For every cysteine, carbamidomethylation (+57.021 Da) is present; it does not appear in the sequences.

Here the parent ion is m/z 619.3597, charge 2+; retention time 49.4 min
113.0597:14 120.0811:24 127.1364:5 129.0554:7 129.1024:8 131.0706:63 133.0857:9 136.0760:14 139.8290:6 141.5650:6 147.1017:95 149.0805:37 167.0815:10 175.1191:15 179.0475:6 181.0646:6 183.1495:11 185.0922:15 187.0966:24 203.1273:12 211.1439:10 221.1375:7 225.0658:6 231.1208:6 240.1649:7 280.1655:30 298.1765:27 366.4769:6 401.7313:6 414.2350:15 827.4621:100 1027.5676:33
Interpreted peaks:
175.12	y1 +R
827.46	y7
414.24	y7^2
211.14	b2 +LP
298.18	b3 +S
280.17	b3-H2O
183.15	a2
Possible identities: {"LPSIPALEELR": "more likely than not"}
Measured neutral mass: 1236.705 Da

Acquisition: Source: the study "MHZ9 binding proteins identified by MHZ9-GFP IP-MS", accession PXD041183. Origin (species): Oryza sativa. Recorded for this sample: material: etiolated seedlings; treatment: ethylene; dose: 10 μL/L; time: 8 h ethylene, 2-day-old seedlings; extract: GFP-Trap immunoprecipitation. Enzymatic digestion was performed using trypsin. Instrument: Q Exactive.